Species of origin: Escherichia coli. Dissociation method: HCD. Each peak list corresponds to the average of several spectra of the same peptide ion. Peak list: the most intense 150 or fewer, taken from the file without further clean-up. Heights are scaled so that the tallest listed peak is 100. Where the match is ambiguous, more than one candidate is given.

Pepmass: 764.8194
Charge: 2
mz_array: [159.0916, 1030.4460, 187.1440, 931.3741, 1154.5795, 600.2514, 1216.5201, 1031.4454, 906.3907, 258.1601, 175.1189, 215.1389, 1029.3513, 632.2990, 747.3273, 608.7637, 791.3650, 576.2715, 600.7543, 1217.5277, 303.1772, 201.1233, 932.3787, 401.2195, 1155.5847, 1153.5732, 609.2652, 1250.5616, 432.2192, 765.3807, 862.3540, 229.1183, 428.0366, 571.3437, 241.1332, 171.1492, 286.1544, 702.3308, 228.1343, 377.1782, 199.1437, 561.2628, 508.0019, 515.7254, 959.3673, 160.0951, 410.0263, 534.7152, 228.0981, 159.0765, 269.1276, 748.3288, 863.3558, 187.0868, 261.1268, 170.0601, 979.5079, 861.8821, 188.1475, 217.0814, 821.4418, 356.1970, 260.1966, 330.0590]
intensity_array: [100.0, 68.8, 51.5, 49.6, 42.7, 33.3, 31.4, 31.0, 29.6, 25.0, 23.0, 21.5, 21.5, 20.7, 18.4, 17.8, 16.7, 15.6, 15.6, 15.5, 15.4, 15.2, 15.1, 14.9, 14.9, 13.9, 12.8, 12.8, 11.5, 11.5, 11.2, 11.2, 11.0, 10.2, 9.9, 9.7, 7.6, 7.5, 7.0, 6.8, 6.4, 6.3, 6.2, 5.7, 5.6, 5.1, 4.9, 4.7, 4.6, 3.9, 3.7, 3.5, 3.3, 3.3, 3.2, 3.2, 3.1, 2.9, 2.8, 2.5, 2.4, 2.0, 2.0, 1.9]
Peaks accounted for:
159.0916,imm W
160.0951,imm W iso1
175.1189,y1
187.1440,a2
188.1475,a2 iso1
215.1389,b2
286.1544,y2-NH3
303.1772,y2
401.2195,b3
432.2192,y3
515.7254,y9-H3PO4 2+
561.2628,y4
608.7637,y10-H3PO4 2+
609.2652,y10-H3PO4 2+ iso1
632.2990,y5
747.3273,y6
748.3288,y6 iso1
862.3540,y7
863.3558,y7 iso1
931.3741,y8-H3PO4
932.3787,y8-H3PO4 iso1
1029.3513,y8
1030.4460,y9-H3PO4
1031.4454,y9-H3PO4 iso1
1216.5201,y10-H3PO4
1217.5277,y10-H3PO4 iso1
Peptide: TLWVS[Phospho]DDAEEQR
Confidence: 0.99
PTMs: phosphorylation on S5
Theoretical neutral mass: 1527.6243 Da
Protein's organism: Escherichia coli
Stretches of unproven order: T1-L2